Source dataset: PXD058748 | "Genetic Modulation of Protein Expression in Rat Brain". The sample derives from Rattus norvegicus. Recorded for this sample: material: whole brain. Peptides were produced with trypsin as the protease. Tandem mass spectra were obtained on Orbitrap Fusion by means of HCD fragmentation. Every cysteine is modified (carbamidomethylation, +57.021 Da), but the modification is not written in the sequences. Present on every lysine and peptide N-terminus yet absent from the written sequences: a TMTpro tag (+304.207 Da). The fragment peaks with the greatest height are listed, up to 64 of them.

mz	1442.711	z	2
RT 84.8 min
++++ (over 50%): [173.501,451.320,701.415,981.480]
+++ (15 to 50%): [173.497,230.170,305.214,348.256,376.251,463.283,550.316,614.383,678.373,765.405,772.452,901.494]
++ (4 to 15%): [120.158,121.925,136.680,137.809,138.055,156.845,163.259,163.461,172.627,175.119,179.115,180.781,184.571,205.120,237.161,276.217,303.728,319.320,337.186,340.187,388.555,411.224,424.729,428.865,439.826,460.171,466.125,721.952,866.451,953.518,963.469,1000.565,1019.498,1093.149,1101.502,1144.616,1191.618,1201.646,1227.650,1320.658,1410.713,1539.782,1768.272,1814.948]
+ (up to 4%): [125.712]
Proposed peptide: ASSQSTDPLEAM(ox)AMGSVEASYK
Match confidence: low
Alternatives: ASSQSTDPLEAMAM(ox)GSVEASYK (low)
These differ only in where the modification sits.
Labelled peaks, taking the likeliest candidate: [(451.320, "y1+"), (614.383, "y2+"), (701.415, "y3+"), (772.452, "y4+"), (901.494, "y5+"), (1000.565, "y6+"), (1144.616, "y8+"), (376.251, "b1+"), (463.283, "b2+"), (550.316, "b3+"), (678.373, "b4+"), (765.405, "b5+"), (866.451, "b6+"), (981.480, "b7+"), (1191.618, "b9+"), (1320.658, "b10+"), (963.469, "b7-H2O+"), (348.256, "a1+"), (1410.713, "prec-CH4SO++"), (340.187, "PLE internal"), (411.224, "PLEA internal"), (305.214, "tag ion")]